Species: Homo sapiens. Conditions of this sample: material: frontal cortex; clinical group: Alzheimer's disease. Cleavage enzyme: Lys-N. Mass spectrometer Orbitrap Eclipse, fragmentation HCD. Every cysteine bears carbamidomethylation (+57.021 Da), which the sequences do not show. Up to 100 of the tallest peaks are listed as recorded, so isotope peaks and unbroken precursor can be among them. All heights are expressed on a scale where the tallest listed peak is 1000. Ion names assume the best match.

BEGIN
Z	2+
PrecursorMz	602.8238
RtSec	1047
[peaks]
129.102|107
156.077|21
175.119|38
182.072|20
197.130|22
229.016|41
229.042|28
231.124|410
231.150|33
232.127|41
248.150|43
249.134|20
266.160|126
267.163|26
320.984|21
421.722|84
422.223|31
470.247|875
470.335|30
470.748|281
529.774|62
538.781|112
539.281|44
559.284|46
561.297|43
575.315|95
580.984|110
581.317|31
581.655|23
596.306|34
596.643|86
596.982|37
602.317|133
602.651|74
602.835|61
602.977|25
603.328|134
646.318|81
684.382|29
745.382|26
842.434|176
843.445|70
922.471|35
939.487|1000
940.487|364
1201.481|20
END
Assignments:
y5 559.284
y6 +S 646.318
y7 +V 745.382
y8 +P 842.434
y8^2 421.722
y9 +P 939.487
y9^2 470.247
y10^2 +H 538.781
b2 +KH 266.160
y10-H2O^2 529.774
b2-H2O 248.150
b2-NH3 249.134
int(PV) 197.130
b2 M+1 267.163
y8^2 M+1 422.223
y9^2 M+1 470.748
y10^2 M+1 539.281
y8 M+1 843.445
y9 M+1 940.487
Interpretation: KHPPVSPGRTE
Conf.: high
Elemental formula: C52H85N17O16 | Calculated mass: 1203.6360 Da | Precursor mass error: -2.5 ppm | Intensity explained: 66% | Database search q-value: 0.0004 | Taxon: Homo sapiens | Order not shown by the fragments: P7-E11